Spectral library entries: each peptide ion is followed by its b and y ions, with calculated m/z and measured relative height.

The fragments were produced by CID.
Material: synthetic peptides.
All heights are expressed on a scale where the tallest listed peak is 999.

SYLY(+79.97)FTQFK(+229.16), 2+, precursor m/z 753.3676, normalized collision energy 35
251.10	40	b2
364.19	60	b3
376.28	509	y1
523.34	999	y2
571.78	30	y6 2+
607.22	320	b4
628.32	350	y7 2+
651.40	320	y3
709.85	80	y8 2+
855.33	130	b6
899.52	490	y5
983.39	380	b7
1130.46	270	b8
1142.55	210	y6
1255.63	20	y7

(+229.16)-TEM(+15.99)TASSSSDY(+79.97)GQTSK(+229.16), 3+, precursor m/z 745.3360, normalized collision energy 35
331.22	30	b1
346.71	30	y4 2+
375.22	20	y5 2+
376.28	330	y1
460.26	50	b2
463.31	549	y2
496.74	40	y6 2+
554.25	80	y7 2+
564.36	599	y3
597.77	160	y8 2+
607.30	80	b3
641.28	200	y9 2+
684.80	150	y10 2+
692.41	230	y4
708.34	160	b4
728.31	999	y11 2+
763.83	60	y12 2+
779.38	310	b5
866.41	140	b6
887.87	300	y14 2+
952.40	30	y15 2+
953.44	180	b7
992.47	70	y6
1040.48	130	b8
1107.49	30	y7
1127.51	80	b9
1194.52	10	y8
1242.54	70	b10
1485.57	40	b11
1542.59	30	b12

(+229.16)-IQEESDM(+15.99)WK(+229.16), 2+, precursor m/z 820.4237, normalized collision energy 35
343.25	180	b1
376.28	140	y1
471.31	100	b2
562.36	120	y2
600.36	200	b3
709.39	579	y3
729.40	230	b4
911.45	140	y5
931.46	999	b6
1040.49	130	y6
1078.49	50	b7
1169.53	70	y7
1264.57	80	b8
1297.59	130	y8

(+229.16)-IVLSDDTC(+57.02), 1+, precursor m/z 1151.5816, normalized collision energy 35
343.25	100	b1
442.32	270	b2
555.41	270	b3
642.44	130	b4
757.47	519	b5
809.33	20	y7
872.49	999	b6
973.54	270	b7

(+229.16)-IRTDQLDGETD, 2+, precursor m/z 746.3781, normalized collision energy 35
343.25	10	b1
422.25	30	b5 2+
478.79	50	b6 2+
536.18	999	y5
564.81	20	b8 2+
629.34	110	b9 2+
649.27	20	y6
679.86	110	b10 2+
715.43	200	b4
777.33	20	y7
843.49	30	b5
956.57	50	b6
1071.60	10	b7

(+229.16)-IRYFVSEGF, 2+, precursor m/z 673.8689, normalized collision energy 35
223.11	40	y2
343.25	30	b1
352.15	20	y3
405.25	60	b4 2+
439.18	20	y4
454.78	90	b5 2+
498.30	130	b6 2+
499.36	60	b2
538.25	10	y5
562.82	999	b7 2+
591.33	589	b8 2+
662.42	20	b3
809.49	60	b4
908.56	150	b5
995.59	80	b6
1004.48	50	y8
1124.63	110	b7
1181.65	60	b8

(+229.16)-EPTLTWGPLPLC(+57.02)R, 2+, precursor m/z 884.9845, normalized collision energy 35
335.15	10	y2
359.21	430	b1
456.27	20	b2
545.29	160	y4
557.31	80	b3
658.37	10	y5
670.40	120	b4
705.88	20	y12 2+
755.42	180	y6
771.45	160	b5
812.44	390	y7
957.52	110	b6
998.52	280	y8
1014.55	140	b7
1099.57	280	y9
1111.60	20	b8
1212.66	90	y10
1224.68	240	b9
1313.70	40	y11
1410.76	999	y12
1434.82	30	b11
1594.85	40	b12

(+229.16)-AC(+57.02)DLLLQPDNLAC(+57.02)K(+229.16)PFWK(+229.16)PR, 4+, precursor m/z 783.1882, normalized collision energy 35
301.21	10	b1
461.24	10	b2
472.97	10	y7 3+
530.32	30	y6 2+
549.99	30	y9 3+
576.26	200	b3
587.68	40	y10 3+
625.70	400	y11 3+
629.43	30	y3
689.35	280	b4
708.95	40	y7 2+
739.08	90	y14 3+
776.77	30	y15 3+
788.96	10	y8 2+
802.43	440	b5
814.47	40	y16 3+
815.51	20	y4
824.48	190	y9 2+
852.16	30	y17 3+
881.02	70	y10 2+
890.50	10	y18 3+
915.52	210	b6
938.05	90	y11 2+
943.85	20	y19 3+
953.53	60	b18 3+
962.58	30	y5
985.88	40	b19 3+
995.56	100	y12 2+
1036.06	90	b14 2+
1044.08	999	y13 2+
1059.63	70	y6
1108.11	130	y14 2+
1164.66	60	y15 2+
1221.20	20	y16 2+
1255.66	40	b9

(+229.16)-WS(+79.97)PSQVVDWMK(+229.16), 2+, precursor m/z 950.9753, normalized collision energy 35
376.28	130	y1
416.25	80	b1
503.78	10	y6 2+
507.32	70	y2
583.25	130	b2
680.30	10	b3
693.40	859	y3
767.33	30	b4
808.42	150	y4
895.39	110	b5
907.49	150	y5
994.46	60	b6
1006.56	140	y6
1093.53	70	b7
1134.62	70	y7
1208.56	390	b8
1221.65	30	y8
1318.70	999	y9
1394.63	30	b9
1485.70	20	y10
1525.67	40	b10

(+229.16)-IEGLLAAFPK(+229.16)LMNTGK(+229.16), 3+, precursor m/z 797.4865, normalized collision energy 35
343.25	184	b1
376.28	158	y1
433.30	79	y2
472.30	158	b2
529.32	79	b3
534.34	131	y3
625.39	53	y7 2+
642.40	263	b4
648.39	184	y4
673.92	631	y8 2+
747.45	447	y9 2+
749.97	210	b10 2+
755.49	289	b5
779.43	999	y5
782.97	447	y10 2+
806.52	79	b11 2+
818.49	263	y11 2+
826.52	237	b6
872.04	131	b12 2+
875.03	210	y12 2+
892.51	131	y6
897.56	342	b7
929.06	131	b13 2+
931.57	79	y13 2+
960.08	315	y14 2+
979.58	79	b14 2+
1008.09	105	b15 2+
1024.60	210	y15 2+
1044.63	237	b8
1249.77	26	y7
1346.82	131	y8
1493.89	53	y9
1564.93	26	y10

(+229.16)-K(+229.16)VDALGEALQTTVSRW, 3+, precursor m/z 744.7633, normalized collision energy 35
294.22	30	b1 2+
343.75	30	b2 2+
361.20	20	y2
401.27	999	b3 2+
436.78	140	b4 2+
448.23	70	y3
493.33	150	b5 2+
521.84	170	b6 2+
547.30	90	y4
586.36	609	b7 2+
587.43	100	b1
621.88	829	b8 2+
624.32	20	y11 2+
648.35	130	y5
678.42	460	b9 2+
680.86	10	y12 2+
686.50	20	b2
749.39	50	y6
792.97	110	b11 2+
801.52	90	b3
843.50	40	b12 2+
872.56	20	b4
877.45	300	y7
893.03	30	b13 2+
936.55	40	b14 2+
985.64	30	b5
990.54	180	y8
1014.60	60	b15 2+
1042.67	30	b6
1061.57	170	y9
1171.71	50	b7
1190.62	30	y10
1242.75	40	b8
1247.64	100	y11
1355.83	40	b9
1360.72	40	y12
1431.76	140	y13
1546.79	10	y14

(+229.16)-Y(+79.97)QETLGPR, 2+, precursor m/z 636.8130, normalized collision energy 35
272.17	260	y2
329.19	869	y3
442.28	460	y4
473.20	270	b1
543.32	999	y5
601.26	330	b2
672.37	110	y6
730.30	959	b3
800.43	240	y7
831.35	250	b4
944.43	719	b5
1001.45	709	b6
1098.51	220	b7

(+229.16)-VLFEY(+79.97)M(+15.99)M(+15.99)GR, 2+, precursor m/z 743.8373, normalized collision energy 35
232.14	60	y2
329.24	969	b1
379.18	30	y3
442.32	999	b2
523.18	40	y7 2+
526.21	30	y4
579.72	30	y8 2+
589.39	370	b3
718.43	769	b4
769.24	330	y5
898.28	160	y6
961.46	200	b5
1045.35	669	y7
1108.50	130	b6
1158.44	629	y8
1255.53	90	b7
1312.56	110	b8

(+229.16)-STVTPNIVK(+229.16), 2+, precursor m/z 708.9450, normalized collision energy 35
317.20	70	b1
376.28	380	y1
400.27	40	y5 2+
418.25	160	b2
475.34	250	y2
517.32	350	b3
588.43	60	y3
618.37	689	b4
702.47	40	y4
799.52	999	y5
829.46	130	b6
900.57	500	y6
942.55	220	b7
999.64	130	y7
1041.61	280	b8
1100.69	120	y8